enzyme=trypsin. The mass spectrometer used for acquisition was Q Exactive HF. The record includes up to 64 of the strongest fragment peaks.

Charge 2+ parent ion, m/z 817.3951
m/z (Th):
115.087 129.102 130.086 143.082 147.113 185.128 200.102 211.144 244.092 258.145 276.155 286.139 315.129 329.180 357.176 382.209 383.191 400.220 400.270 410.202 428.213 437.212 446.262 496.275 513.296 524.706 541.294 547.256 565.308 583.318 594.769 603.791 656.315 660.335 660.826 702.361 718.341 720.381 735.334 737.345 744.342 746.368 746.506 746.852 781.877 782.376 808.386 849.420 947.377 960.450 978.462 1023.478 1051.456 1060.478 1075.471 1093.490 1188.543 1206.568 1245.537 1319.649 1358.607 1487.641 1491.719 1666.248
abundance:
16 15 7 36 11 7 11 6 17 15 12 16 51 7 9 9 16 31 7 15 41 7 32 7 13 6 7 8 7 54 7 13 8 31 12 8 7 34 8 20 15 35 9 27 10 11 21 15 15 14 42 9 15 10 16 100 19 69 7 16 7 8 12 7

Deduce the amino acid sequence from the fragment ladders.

The precursor appears at m/z 817.3951 with charge 2+; its neutral mass is 1632.776 Da.

Start at 19.018 (water plus a proton) and follow the y series from the C-terminus:
y1 147.113: +128.095 = K
y2 276.155: +129.042 = E
y4 446.262: +170.107 = a gap that may be A + V, or G + L/I (this step gives no order)
y5 583.318: +137.056 = H
y6 720.381: +137.063 = H
y7 849.420: +129.039 = E
y8 978.462: +129.042 = E
y9 1093.490: +115.028 = D
y10 1206.568: +113.078 = L/I
y11 1319.649: +113.081 = L/I
Taking the last y ion from MH+ leaves 314.13 = a gap that may be Q + W (this step gives no order)

b series read N-terminus first; origin at a proton (1.007):
b2 143.082: +142.075 = a gap consistent with A + A
b3 200.102: +57.020 = G
b4 315.129: +115.027 = D
b5 428.213: +113.084 = L/I
b6 541.294: +113.081 = L/I
b7 656.315: +115.021 = D
b(n) 1051.456: +395.141 = a stretch that the mass alone does not identify
b(n) 1245.537: +194.081 = a gap that may be G + H (this step gives no order)
b(n) 1358.607: +113.070 = L/I
Gap between the last b ion and the whole peptide (MH+, less water): 257.17 = a gap that may be R + T (this step gives no order)

Given the precursor mass, the b ion at 1245.537 and the y ion at 446.262 break bonds that are 57.01 apart: G

Together the steps give [142.075]GDLLDEEHHGLEK, with each open stretch written as its mass. L stands for leucine or isoleucine, which have the same mass.

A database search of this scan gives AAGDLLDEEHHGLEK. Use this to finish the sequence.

The gap of 142.075 is AA, calculated 142.074.
The whole peptide comes to 1632.774 Da, against 1632.776 measured.

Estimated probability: 99%
Annotated peaks: a2 (115.087) | y1-H2O (129.102) | y1-NH3 (130.086) | b2 (143.082) | y1 (147.113) | b3 (200.102) | int. AGD (244.092) | y2-H2O (258.145) | y2 (276.155) | int. GDL (286.139) | b4 (315.129) | int. AGDL (357.176) | a5 (400.220) | b5-H2O (410.202) | b5 (428.213) | int. HGLE (437.212) | y4 (446.262) | b6 (541.294) | y9 2+ (547.256) | y5-H2O (565.308) | y5 (583.318) | b11 2+ (594.769) | y10 2+ (603.791) | b7 (656.315) | y11 2+ (660.335) | y6-H2O (702.361) | y6 (720.381) | b14-H2O 2+ (735.334) | y13-H2O 2+ (737.345) | b14 2+ (744.342) | y13 2+ (746.368) | y14 2+ (781.877) | y14 2+ iso1 (782.376) | prec-H2O 2+ (808.386) | y7 (849.420) | y8-H2O (960.450) | y8 (978.462) | a10 (1023.478) | b10 (1051.456) | y9-H2O (1075.471) | y9 (1093.490) | b11 (1188.543) | y10 (1206.568) | b12 (1245.537) | y11 (1319.649) | b13 (1358.607) | y13 (1491.719)